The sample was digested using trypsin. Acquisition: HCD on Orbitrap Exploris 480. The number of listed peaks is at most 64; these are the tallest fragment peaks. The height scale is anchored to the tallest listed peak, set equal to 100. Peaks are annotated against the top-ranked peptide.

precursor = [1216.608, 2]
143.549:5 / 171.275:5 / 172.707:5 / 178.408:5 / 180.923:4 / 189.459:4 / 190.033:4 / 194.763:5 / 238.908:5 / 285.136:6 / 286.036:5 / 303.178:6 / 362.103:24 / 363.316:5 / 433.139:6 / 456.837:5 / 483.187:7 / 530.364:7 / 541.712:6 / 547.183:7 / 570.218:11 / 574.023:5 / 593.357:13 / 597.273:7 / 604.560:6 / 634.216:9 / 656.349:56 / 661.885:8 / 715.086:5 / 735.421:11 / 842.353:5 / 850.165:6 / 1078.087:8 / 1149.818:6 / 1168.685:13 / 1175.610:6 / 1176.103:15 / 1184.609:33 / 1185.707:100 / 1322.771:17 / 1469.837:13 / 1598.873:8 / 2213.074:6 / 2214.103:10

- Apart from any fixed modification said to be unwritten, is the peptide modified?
  Yes. Reportable: acetylation on the N-terminus, oxidation on M3 and a TMTpro tag on K13.

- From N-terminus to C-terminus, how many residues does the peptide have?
  Residue count: 18.

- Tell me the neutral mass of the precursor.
  2431.201 Da. Working: subtract the proton mass 1.00728 from the m/z, then multiply by 2.

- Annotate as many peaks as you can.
  285.136 int. FH; 303.178 y2; 362.103 b3; 433.139 b4; 483.187 b5-CH4SO; 530.364 int. PK(tmtpro); 547.183 b5; 570.218 b6-CH4SO; 634.216 b6; 656.349 y5; 735.421 y9²⁺; 1168.685 y7-NH3; 1184.609 parent-CH4SO²⁺; 1185.707 y7; 1322.771 y8; 1469.837 y9; 1598.873 y10

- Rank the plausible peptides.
  (ac)-GDM(ox)ANSSIEFHPK(tmtpro)PQQQR
Certainty: 0.99

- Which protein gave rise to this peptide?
  Calcium-transporting ATPase (Atp2b3, Q0VF55), residues 2 to 19.

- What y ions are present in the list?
  y2, y5, y7, y8, y9 and y10.